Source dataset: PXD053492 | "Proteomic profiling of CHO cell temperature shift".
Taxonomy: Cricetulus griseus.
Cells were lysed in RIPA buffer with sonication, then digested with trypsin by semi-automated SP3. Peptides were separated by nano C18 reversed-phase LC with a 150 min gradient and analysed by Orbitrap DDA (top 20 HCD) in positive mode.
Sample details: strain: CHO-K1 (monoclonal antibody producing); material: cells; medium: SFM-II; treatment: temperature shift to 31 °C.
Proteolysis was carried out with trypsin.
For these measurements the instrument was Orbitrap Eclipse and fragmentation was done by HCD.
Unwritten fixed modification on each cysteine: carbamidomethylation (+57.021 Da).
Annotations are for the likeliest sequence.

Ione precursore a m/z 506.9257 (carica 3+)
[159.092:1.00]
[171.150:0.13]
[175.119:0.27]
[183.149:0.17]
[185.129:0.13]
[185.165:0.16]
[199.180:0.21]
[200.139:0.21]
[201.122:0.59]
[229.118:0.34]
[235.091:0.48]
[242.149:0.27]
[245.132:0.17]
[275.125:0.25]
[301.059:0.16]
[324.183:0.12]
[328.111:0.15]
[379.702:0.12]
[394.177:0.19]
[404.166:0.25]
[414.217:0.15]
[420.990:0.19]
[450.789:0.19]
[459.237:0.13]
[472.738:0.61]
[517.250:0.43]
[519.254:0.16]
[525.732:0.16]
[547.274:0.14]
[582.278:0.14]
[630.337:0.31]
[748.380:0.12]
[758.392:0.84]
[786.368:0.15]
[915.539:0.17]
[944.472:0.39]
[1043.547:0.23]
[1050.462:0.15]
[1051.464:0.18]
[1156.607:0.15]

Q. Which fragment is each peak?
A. y2+ at 235.091, b2+ at 275.125, b3+ at 404.166, b4+ at 517.250, b5+ at 630.337, b6+ at 758.392, b6++ at 379.702, b7+ at 944.472, b7++ at 472.738, b8+ at 1043.547, internal LQ at 242.149, imm W at 159.092

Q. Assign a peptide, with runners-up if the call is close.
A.
1. HHEILQWVLQTD (high, 99%)

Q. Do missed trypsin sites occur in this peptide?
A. Count: 0.

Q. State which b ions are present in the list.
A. b2, b3, b4, b5, b6, b7 and b8.

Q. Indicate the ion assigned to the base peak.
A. The ion imm W gives the peak at m/z 159.092; it corresponds to the immonium ion of tryptophan.

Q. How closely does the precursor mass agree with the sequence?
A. The theoretical value, m/z 506.9282, yields a relative error of -4.9 ppm.